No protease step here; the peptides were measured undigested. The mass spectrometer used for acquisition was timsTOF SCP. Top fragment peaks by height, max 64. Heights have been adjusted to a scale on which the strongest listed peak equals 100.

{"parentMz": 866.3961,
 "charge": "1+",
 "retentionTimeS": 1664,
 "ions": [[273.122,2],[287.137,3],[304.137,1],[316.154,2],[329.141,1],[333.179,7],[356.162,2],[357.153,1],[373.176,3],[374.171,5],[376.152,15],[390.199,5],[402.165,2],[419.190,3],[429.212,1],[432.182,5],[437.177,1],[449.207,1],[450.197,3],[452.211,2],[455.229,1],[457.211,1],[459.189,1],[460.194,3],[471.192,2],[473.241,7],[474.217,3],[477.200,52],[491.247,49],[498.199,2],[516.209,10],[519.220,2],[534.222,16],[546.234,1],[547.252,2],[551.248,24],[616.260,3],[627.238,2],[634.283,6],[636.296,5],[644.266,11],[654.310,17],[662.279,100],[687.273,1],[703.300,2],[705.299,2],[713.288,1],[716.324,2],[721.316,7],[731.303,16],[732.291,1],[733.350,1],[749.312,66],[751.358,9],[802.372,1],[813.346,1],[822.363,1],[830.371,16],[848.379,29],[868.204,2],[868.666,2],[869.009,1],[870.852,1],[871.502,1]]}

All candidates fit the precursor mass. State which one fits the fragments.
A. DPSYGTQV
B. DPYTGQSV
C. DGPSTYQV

Candidate B: DPYTGQSV.

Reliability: 0.99
Identified fragments: 273.122 is internal-GQS, 287.137 is internal-TGQ, 333.179 is y3, 373.176 is y4-NH3, 374.171 is internal-TGQS, 376.152 is b3, 390.199 is y4, 419.190 is internal-PYTG, 449.207 is a4, 450.197 is internal-YTGQ, 459.189 is b4-H2O, 473.241 is y5-H2O, 474.217 is y5-NH3, 477.200 is b4, 491.247 is y5, 516.209 is b5-H2O, 534.222 is b5, 547.252 is internal-PYTGQ, 634.283 is a6, 636.296 is y6-H2O, 644.266 is b6-H2O, 654.310 is y6, 662.279 is b6, 721.316 is a7, 731.303 is b7-H2O, 732.291 is b7-NH3, 733.350 is y7-H2O, 749.312 is b7, 751.358 is y7, 848.379 is precursor-H2O